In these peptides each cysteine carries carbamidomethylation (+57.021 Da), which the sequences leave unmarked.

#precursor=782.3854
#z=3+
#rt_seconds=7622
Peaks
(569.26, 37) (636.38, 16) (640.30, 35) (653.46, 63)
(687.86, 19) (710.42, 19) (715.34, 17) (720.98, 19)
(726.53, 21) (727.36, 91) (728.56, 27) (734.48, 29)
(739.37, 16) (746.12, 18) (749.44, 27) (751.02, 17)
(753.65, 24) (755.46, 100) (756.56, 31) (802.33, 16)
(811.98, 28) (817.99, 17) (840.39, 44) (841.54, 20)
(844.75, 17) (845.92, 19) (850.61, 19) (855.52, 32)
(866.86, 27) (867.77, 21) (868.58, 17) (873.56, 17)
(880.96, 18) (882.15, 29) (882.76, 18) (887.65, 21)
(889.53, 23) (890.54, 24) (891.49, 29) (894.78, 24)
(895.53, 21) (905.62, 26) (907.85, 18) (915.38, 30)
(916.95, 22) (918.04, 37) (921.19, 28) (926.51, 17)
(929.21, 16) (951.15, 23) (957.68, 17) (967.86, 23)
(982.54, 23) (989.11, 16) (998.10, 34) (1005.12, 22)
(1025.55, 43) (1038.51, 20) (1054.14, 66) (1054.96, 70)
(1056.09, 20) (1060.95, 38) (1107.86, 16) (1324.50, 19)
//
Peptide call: TMMACGGSIQTSVNALSADVLGR(+6) 60%
Precursor neutral mass: 2344.134 Da
Assignments:
636.38 y6
755.46 b15^2+
811.98 b16^2+
855.52 b17^2+
889.53 y9-H2O
989.11 b20-H2O^2+
998.10 b20^2+
1054.96 b21^2+
1324.50 b13

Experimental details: Species sampled: Homo sapiens. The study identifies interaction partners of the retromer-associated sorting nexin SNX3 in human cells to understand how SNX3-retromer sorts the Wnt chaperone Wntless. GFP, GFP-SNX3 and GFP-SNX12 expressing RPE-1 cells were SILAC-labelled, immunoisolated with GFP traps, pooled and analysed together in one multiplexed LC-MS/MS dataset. Conditions of this sample: strain: RPE-1; material: cell lysate; extract: GFP nanotrap immunoprecipitation; silac channels: GFP (light), GFP-SNX3 (medium), GFP-SNX12 (heavy). The proteins were cleaved with trypsin. Spectra were recorded on LTQ Orbitrap Velos using CID fragmentation. Fragment tolerance: 0.5 m/z.